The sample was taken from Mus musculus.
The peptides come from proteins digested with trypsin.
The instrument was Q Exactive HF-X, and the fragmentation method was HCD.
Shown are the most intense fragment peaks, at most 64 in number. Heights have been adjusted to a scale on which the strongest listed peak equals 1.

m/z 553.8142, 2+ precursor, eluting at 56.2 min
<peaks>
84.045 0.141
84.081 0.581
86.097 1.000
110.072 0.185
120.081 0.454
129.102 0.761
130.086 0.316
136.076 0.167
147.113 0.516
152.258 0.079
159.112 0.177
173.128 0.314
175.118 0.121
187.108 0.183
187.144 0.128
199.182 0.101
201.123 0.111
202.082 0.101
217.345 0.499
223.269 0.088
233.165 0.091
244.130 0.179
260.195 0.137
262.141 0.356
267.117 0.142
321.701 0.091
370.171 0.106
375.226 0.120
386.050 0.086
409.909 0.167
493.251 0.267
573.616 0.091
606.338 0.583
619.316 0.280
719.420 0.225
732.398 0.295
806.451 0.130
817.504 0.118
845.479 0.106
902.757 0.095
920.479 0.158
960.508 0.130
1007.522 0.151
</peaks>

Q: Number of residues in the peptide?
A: Residue count: 9.

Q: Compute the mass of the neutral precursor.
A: Multiplying (m/z − 1.00728) by 2 gives a neutral mass of 1105.614 Da.

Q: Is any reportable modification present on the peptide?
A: None.

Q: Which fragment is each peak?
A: y1 +K at 147.113, y2 +D at 262.141, y3 +L at 375.226, b5 at 619.316, b6 +L at 732.398, b7 +L at 845.479, b8 +D at 960.508, y1-H2O at 129.102, y1-NH3 at 130.086, y2-H2O at 244.130, imm. K-NH3 at 84.081, imm. L/I at 86.097, imm. F at 120.081

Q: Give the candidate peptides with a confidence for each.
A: RDLSFLLDK (confidence 0.95)

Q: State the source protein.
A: Lysine-specific demethylase PHF2 (Phf2, Q9WTU0), residues 698 to 706.

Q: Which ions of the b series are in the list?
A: b5, b6, b7 and b8.